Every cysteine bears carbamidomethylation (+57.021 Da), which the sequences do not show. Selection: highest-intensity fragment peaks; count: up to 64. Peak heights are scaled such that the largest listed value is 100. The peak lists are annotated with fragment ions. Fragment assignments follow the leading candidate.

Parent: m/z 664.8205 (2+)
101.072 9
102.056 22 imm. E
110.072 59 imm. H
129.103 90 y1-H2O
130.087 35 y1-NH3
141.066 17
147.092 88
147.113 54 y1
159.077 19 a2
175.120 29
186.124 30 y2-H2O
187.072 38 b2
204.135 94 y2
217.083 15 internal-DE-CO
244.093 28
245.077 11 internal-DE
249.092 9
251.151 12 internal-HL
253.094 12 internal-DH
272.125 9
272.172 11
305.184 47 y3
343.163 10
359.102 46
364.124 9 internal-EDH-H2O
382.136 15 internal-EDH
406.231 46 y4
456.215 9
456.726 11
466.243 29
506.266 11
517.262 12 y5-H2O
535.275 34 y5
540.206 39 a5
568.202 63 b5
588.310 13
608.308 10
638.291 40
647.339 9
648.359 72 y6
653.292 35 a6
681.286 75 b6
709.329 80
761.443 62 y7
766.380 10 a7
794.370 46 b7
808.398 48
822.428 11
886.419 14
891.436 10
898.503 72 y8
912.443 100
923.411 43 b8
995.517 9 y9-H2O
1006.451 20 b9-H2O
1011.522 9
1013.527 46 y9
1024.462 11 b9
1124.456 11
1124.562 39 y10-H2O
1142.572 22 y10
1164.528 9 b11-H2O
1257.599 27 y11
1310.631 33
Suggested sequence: ADEDHLLETTGK
Assignment confidence: 99%
PTMs: none; Calculated mass: 1327.6256 Da; Backbone bonds with an ion: 11 of 11; Species: Streptomyces rimosus; Observed mass: 1327.626 Da

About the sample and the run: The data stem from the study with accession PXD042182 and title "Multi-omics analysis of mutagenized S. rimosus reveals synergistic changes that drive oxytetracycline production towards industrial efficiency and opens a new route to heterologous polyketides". Species: Streptomyces rimosus subsp. rimosus. Sample details: material: cells. Protease for the digest: trypsin. MS/MS acquired on Q Exactive HF. These are deconvoluted peaks, so an ion of higher charge, the precursor included, can appear at its 1+ m/z.